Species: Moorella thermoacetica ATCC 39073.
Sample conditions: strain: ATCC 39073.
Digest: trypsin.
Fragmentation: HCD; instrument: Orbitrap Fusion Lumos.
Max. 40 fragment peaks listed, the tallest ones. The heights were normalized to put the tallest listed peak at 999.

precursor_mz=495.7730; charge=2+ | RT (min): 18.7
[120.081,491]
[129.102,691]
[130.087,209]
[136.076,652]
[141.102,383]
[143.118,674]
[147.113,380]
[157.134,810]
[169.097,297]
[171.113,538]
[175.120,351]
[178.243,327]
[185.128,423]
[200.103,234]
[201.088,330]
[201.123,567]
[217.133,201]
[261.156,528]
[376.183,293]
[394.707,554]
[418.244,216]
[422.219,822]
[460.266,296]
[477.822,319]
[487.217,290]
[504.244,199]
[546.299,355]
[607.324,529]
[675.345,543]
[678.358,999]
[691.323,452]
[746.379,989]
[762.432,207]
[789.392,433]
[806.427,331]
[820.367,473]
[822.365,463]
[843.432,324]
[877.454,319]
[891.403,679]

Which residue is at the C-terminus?
K (lysine).

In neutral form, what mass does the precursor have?
989.531 Da, the result of (m/z minus 1.00728) times 2.

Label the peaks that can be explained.
147.113 -> y1; 607.324 -> y5; 678.358 -> y6; 806.427 -> y7; 877.454 -> y8; 185.128 -> b2; 129.102 -> y1-H2O; 130.087 -> y1-NH3; 201.123 -> y2-NH3; 789.392 -> y7-NH3; 157.134 -> a2; 120.081 -> immonium F

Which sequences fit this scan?
LAQAFNQAK
Confidence: 99%
Not ruled out: none

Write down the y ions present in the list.
y1, y5, y6, y7 and y8.

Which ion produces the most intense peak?
m/z 678.358 is assigned as y6, that is, the last 6 residues (AFNQAK), charge 1+.